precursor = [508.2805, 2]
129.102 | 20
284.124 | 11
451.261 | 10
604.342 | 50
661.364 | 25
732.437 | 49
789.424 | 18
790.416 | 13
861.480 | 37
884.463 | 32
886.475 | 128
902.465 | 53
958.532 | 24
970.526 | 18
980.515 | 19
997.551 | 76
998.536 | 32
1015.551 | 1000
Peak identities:
284.12,b3
604.34,y5
732.44,y6
861.48,y7
884.46,b8
958.53,y8
1015.55,precursor
Interpretation: GPEKTRSQL
Probability correct: 90%
Modifications: none | Formula: C42H74N14O15 | Calculated mass: 1014.5458 Da | Precursor mass error: +0.6 ppm | Matched intensity: 75% | Backbone bonds with an ion: 5 of 8 | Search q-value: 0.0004 | Protein: Syntaxin-binding protein 2 (STXBP2, Q15833) | Protein positions: 222-230 | Species: Homo sapiens | Observed mass: 1014.546 Da | Stretches of unproven order: T5-Q8

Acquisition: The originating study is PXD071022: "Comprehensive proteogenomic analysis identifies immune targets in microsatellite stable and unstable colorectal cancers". Derived from Homo sapiens. The sample: material: primary tumor tissue (colon); clinical group: colorectal adenocarcinoma; extract: HLA class I peptides (W6/32 immunoprecipitation). The experiment did not involve protease digestion of the sample. Instrument for these spectra: Orbitrap Ascend.